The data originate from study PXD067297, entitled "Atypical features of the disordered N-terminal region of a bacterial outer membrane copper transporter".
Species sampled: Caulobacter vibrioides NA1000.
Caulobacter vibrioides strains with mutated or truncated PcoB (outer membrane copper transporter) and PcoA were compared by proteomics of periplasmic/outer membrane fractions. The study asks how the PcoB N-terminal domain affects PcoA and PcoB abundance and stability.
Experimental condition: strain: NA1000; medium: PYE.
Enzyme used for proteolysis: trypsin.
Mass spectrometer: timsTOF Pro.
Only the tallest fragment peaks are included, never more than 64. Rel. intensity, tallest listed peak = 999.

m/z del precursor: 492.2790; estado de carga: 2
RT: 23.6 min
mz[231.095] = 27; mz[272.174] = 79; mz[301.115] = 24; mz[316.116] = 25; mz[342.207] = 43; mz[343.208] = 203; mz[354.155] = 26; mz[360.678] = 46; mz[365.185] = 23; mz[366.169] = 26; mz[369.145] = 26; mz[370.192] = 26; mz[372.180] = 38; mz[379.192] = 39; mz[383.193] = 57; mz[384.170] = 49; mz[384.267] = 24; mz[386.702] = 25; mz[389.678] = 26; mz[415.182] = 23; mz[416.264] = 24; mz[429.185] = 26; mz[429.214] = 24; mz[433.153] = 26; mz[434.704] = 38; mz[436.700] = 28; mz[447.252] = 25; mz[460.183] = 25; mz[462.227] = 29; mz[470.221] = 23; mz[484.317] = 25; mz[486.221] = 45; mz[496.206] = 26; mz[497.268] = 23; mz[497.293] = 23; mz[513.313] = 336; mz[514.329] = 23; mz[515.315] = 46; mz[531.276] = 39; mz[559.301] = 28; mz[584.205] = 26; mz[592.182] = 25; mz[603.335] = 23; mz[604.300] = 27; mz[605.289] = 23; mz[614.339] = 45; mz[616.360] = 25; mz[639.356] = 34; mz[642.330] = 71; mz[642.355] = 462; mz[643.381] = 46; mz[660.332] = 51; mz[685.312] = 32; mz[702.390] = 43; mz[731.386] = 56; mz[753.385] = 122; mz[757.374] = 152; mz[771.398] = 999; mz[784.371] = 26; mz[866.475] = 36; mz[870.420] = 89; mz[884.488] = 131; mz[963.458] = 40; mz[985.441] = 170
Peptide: VLEEGLPAR
Match probability: 0.99
Lower-ranked matches: none
PTMs: none
Formula: C43H74N12O14
Monoisotopic mass: 982.5447 Da
Precursor error: -1.3 ppm
Bond coverage: 5 of 8
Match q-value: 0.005
From protein: Serine-pyruvate aminotransferase (CCNA_02687, A0A0H3CB84)
Species: Caulobacter vibrioides
Order taken from the database: G5-L6, P7-R9
Peak labels:
mz,ion
343.21,y3
513.31,y5
642.36,y6
771.40,y7
884.49,y8
753.39,y7-H2O
866.48,y8-H2O
316.12,internal EEG